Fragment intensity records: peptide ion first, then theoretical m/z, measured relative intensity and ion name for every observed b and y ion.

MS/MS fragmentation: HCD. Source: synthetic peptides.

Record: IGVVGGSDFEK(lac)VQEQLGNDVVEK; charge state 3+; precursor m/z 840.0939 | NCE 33
-----
147.113;901 [y1]
171.113;358 [b2]
270.181;536 [b3]
276.155;245 [y2]
375.224;567 [y3]
426.271;737 [b5]
685.352;231 [b8]
760.384;999 [y7]
873.468;475 [y8]
961.463;387 [b10]
1130.569;899 [y10]
1161.579;293 [b11]
1174.584;254 [y21^2]
-----

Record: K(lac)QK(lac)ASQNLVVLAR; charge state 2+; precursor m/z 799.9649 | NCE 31
-----
175.119;601 [y1]
246.156;336 [y2]
329.182;999 [b2]
359.240;449 [y3]
458.309;490 [y4]
465.238;27 [b7^2]
500.301;1 [y9^2]
529.298;753 [b3]
557.377;293 [y5]
571.314;2 [b9^2]
600.335;178 [b4]
635.878;45 [y11^2]
670.461;116 [y6]
687.367;52 [b5]
699.907;27 [y12^2]
784.504;231 [y7]
815.426;17 [b6]
912.562;176 [y8]
929.469;32 [b7]
999.595;709 [y9]
1042.553;39 [b8]
1070.632;813 [y10]
1141.621;54 [b9]
1240.690;19 [b10]
1270.748;811 [y11]
1398.806;54 [y12]
-----

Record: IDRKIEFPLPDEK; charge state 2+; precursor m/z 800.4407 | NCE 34
-----
147.113;22 [y1]
229.118;68 [b2]
276.155;165 [y2]
391.182;42 [y3]
423.224;45 [y7^2]
488.235;999 [y4]
601.319;60 [y5]
698.372;820 [y6]
-----

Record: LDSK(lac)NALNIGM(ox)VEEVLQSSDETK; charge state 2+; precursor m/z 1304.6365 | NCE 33
-----
147.113;388 [y1]
229.118;326 [b2]
248.160;370 [y2]
492.230;240 [y4]
579.262;462 [y5]
666.294;999 [y6]
701.346;444 [b6]
794.353;608 [y7]
907.437;940 [y8]
1006.505;365 [y9]
1264.590;360 [y11]
-----

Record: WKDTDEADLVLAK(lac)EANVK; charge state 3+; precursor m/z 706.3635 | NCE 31
-----
147.113;530 [y1]
246.181;176 [y2]
315.182;64 [b2]
360.224;148 [y3]
380.714;120 [y6^2]
416.232;215 [y7^2]
430.208;21 [b3]
431.261;360 [y4]
472.774;77 [y8^2]
481.199;213 [b8^2]
522.308;62 [y9^2]
537.741;31 [b9^2]
560.304;524 [y5]
587.275;914 [b10^2]
636.364;21 [y11^2]
643.817;957 [b11^2]
646.283;152 [b5]
760.420;730 [y6]
779.393;19 [b13^2]
831.457;836 [y7]
844.441;54 [y15^2]
846.363;142 [b7]
879.433;150 [b15^2]
944.541;999 [y8]
961.390;617 [b8]
985.989;50 [b17^2]
1043.609;291 [y9]
1074.474;290 [b9]
1156.694;12 [y10]
1173.542;300 [b10]
1286.626;143 [b11]
-----